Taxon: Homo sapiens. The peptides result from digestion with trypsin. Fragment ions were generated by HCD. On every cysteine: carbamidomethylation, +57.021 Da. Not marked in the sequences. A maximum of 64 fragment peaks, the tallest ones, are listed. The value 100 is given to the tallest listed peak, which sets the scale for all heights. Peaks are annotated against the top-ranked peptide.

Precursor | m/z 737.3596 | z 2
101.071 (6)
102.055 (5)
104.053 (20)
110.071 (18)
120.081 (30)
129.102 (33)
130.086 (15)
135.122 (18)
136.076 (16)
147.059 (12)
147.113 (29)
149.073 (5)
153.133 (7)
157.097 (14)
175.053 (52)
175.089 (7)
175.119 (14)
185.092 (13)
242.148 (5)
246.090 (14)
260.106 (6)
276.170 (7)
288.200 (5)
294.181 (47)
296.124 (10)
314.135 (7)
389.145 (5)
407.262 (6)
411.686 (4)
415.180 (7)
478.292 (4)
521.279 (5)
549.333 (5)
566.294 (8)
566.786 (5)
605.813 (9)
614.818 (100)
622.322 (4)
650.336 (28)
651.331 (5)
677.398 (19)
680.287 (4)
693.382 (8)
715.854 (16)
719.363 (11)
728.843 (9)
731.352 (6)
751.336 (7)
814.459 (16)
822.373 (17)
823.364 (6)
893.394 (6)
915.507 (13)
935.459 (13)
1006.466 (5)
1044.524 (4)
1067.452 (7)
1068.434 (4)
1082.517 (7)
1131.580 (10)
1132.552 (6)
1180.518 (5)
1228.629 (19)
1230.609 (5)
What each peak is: [(147.11, "y_1"), (294.18, "y_2"), (407.26, "y_3"), (549.33, "y_5"), (677.40, "y_7"), (814.46, "y_8"), (915.51, "y_9"), (1131.58, "y_11"), (566.29, "y_11 2+"), (1228.63, "y_12"), (614.82, "y_12 2+"), (650.34, "y_13 2+"), (175.05, "b_1"), (246.09, "b_2"), (1067.45, "b_11"), (129.10, "y_1-H2O"), (130.09, "y_1-NH3"), (276.17, "y_2-H2O"), (605.81, "y_12-H2O 2+"), (147.06, "a_1"), (728.84, "precursor-NH3 2+"), (157.10, "PS-CO internal"), (185.09, "PS internal"), (296.12, "PSE-H2O internal"), (314.14, "PSE internal"), (415.18, "PSET internal"), (102.06, "Imm-E"), (104.05, "Imm-M"), (110.07, "Imm-H"), (120.08, "Imm-F")]
Likeliest peptide: [+43.0058]-MAPSETHGAAAIFK (prob. 0.99)
Error: -2.4 ppm
Matched intensity: 70%
Backbone bonds with an ion: 10 of 13
Neutral mass: 1472.705 Da
Order taken from the database: S4-E5, G8-A9